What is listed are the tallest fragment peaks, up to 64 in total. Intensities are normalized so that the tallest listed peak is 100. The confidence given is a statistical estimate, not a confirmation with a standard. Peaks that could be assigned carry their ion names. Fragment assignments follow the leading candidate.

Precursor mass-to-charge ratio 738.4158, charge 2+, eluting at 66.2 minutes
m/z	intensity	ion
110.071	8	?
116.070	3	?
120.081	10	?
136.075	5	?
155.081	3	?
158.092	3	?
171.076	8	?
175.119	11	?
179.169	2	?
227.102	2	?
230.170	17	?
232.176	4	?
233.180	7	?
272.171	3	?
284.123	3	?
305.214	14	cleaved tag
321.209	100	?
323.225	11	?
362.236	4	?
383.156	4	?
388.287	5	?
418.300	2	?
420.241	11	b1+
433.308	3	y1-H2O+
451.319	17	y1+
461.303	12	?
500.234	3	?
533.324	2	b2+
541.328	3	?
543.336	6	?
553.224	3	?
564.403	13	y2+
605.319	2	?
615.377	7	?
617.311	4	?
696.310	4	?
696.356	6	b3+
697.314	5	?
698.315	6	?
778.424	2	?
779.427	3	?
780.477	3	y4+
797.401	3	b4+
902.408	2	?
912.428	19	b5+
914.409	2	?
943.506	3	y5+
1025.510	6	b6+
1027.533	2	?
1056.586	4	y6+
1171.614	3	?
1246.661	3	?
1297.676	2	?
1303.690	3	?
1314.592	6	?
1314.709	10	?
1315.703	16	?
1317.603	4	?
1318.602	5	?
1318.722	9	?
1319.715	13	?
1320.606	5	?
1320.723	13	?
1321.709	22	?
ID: [+304.2071]-DLM[+31.9898]TDLK[+304.2071] 90%
Precursor mass error: -1.9 ppm; Matched intensity: 21%; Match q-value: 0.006; Protein's organism: Homo sapiens; Neutral mass: 1474.817 Da

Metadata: organism=Homo sapiens. Protein cleavage by trypsin. Mass spectrometer: Orbitrap Exploris 480. Fragmentation method: HCD.